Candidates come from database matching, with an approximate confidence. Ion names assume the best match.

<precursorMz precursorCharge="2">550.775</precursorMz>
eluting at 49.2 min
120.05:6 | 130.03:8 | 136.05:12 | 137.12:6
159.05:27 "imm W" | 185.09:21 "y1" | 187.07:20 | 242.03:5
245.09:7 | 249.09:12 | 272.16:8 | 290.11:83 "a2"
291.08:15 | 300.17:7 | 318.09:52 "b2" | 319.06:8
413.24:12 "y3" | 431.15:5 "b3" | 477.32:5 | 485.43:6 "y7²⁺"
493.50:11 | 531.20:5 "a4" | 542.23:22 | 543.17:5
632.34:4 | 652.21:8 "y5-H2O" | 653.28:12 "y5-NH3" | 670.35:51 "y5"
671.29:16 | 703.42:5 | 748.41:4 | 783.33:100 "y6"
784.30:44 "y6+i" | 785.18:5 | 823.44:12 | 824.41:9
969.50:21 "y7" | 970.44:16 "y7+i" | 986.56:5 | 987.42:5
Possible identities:
1. MWLQEIDR[+10.0083], probability 0.99
Elemental formula: C42[13C]6H75N9[15N]4O14S
Calculated mass: 1099.5360 Da
Intensity explained: 67%
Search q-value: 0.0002
Organism: Saccharomyces cerevisiae
Observed mass: 1099.535 Da
Residues whose order the peaks leave open: Q4-E5, I6-D7

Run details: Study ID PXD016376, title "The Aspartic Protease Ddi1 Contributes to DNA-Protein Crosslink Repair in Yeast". Organism(s): Saccharomyces cerevisiae. Sample conditions: material: chromatin fraction. The digest was prepared with trypsin. Data were collected with HCD fragmentation on Orbitrap Fusion. Fragment masses are of low resolution, good to about 0.5 m/z.